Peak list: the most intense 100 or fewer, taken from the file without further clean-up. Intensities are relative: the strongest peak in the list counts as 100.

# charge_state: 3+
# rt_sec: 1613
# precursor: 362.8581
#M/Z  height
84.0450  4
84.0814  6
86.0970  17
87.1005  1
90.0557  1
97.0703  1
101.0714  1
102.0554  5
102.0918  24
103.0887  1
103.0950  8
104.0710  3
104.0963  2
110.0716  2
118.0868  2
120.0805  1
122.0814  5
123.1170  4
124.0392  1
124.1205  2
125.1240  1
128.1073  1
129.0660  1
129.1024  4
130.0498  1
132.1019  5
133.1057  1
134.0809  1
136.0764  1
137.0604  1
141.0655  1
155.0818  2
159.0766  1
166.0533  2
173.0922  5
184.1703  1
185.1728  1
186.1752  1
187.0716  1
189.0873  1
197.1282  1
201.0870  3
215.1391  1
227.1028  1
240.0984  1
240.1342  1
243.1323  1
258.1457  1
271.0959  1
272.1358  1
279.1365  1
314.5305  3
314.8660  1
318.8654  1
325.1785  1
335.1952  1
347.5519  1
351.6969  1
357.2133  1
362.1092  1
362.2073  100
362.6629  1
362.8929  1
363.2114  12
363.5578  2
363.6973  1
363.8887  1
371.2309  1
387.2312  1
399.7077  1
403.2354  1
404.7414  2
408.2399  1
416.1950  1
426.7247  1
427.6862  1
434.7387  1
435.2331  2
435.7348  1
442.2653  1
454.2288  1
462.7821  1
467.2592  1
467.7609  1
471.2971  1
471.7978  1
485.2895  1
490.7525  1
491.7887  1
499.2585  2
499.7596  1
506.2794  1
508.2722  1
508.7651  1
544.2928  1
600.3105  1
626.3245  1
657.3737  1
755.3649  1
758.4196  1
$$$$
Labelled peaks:
| m/z | ion |
|---|---|
| 86.0970 | L/I immonium |
| 84.0814 | K-17 immonium |
| 102.0554 | E immonium |
| 173.0922 | a(2) |
| 84.0450 | E-18 immonium |
| 201.0870 | b(2) |
| 435.2331 | y(7)-17^2 |
| 166.0533 | y(1) |
| 499.2585 | y(8)-18^2 |
| 110.0716 | H immonium |
| 434.7387 | y(7)-18^2 |
| 499.7596 | y(8)-18^2 13C |
| 87.1005 | L/I immonium 13C |
| 101.0714 | Q immonium |
| 215.1391 | y(2)-64 |
| 544.2928 | y(4) |
| 758.4196 | y(6) |
| 508.2722 | y(8)^2 |
| 657.3737 | y(5) |
| 416.1950 | y(3) |
| 279.1365 | y(2) |
| 435.7348 | y(7)-17^2 13C |
Shortlist:
1. AEQTIKHLM(+15.99), probability 0.99
Modified residues: oxidation on M9 | Error: -1.3 ppm | Explained intensity: 21% | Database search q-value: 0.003 | Order taken from the database: none

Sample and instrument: The origin of the sample is Homo sapiens. Sample details: strain: HMy2.C1R transfected with HLA-B*40:02; material: B lymphoblastoid cells; extract: HLA class I-bound peptides (W6/32 immunoaffinity, acid elution). These are peptides measured without any protease digest. Acquisition: HCD on Q Exactive.